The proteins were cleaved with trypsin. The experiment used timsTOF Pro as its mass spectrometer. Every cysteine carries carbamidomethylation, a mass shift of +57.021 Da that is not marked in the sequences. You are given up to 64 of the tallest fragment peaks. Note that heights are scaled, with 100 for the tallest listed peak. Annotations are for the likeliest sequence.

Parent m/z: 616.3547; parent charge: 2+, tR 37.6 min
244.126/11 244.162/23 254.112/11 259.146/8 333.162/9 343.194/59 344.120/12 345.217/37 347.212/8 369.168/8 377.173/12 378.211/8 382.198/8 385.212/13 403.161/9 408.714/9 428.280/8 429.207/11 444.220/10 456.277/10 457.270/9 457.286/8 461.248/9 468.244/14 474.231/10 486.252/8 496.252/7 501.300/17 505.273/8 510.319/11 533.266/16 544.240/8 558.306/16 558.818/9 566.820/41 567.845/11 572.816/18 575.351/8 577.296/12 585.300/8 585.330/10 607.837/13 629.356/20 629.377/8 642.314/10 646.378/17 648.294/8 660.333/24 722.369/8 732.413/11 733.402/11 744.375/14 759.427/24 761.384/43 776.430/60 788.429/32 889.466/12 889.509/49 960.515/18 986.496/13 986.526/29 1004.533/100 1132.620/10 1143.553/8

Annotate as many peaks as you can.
{"244.16": "y2 +PK", "345.22": "y3 +T", "501.30": "y5 +GV", "629.36": "y6 +Q", "776.43": "y7 +F", "889.51": "y8 +L", "1004.53": "y9 +D", "1132.62": "y10 +K", "566.82": "y10^2+", "343.19": "b3 +VKD", "456.28": "b4 +L", "788.43": "b7 +FQG", "986.53": "y9-H2O", "558.31": "y10-NH3^2+", "585.33": "b5-H2O", "486.25": "b9-NH3^2+", "428.28": "a4", "607.84": "parent-NH3^2+", "244.13": "internal KD"}

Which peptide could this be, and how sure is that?
VKDLFQGVTPK (confidence 99%)

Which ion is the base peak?
m/z 1004.533 is due to y9, that is, the last 9 residues (DLFQGVTPK), charge 1+.

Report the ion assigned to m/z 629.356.
The signal at m/z 629.356 corresponds to y6, namely the last 6 residues (QGVTPK), charge 1+.